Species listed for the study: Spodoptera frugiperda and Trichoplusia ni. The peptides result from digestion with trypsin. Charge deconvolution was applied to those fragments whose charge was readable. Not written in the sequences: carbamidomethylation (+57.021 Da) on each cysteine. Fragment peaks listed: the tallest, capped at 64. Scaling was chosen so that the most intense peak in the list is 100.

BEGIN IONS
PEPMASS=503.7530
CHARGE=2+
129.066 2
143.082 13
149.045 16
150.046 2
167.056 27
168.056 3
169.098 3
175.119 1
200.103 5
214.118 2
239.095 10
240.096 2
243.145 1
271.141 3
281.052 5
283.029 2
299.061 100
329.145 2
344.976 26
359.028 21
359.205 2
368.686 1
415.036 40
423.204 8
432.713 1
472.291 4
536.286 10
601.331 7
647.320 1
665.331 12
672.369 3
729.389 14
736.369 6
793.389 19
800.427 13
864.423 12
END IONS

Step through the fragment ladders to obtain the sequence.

Precursor at m/z 503.7530 and 2+, hence neutral mass 1005.491 Da.

y ladder, read from the C-terminal end, beginning with water plus a proton (19.018):
y1 175.119: +156.101 = R
y3 423.204: +248.085 = tentatively M(+15.99) + T, order unknown
y4 536.286: +113.082 = L/I
y5 665.331: +129.045 = E
y6 736.369: +71.038 = A
y7 793.389: +57.020 = G
y8 864.423: +71.034 = A
From the end of the y ladder to the whole peptide (MH+): 142.08 = a gap consistent with A + A

Beginning at a proton (1.007), read the b ions from the N-terminus:
b2 143.082: +142.075 = a gap consistent with A + A
b3 214.118: +71.036 = A
b4 271.141: +57.023 = G

Partial sequence: [142.075]AGAEL[248.085]R. Leu and Ile weigh the same, so both are written L.

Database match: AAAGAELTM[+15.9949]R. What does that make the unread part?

142.075 = AA (calculated 142.074)
248.085 = TM[+15.9949] (calculated 248.083)
Peptide mass: 1005.491 Da (calculated).

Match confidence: secure, 99%
Matched peaks: {"143.082": "b2+", "175.119": "y1+", "200.103": "internal-AAG", "214.118": "b3+", "243.145": "a4+", "271.141": "b4+", "329.145": "internal-AGAE", "359.205": "y3-CH4SO+", "368.686": "y6++", "423.204": "y3+", "432.713": "y8++", "472.291": "y4-CH4SO+", "536.286": "y4+", "601.331": "y5-CH4SO+", "647.320": "y5-H2O+", "665.331": "y5+", "672.369": "y6-CH4SO+", "729.389": "y7-CH4SO+", "736.369": "y6+", "793.389": "y7+", "800.427": "y8-CH4SO+", "864.423": "y8+"}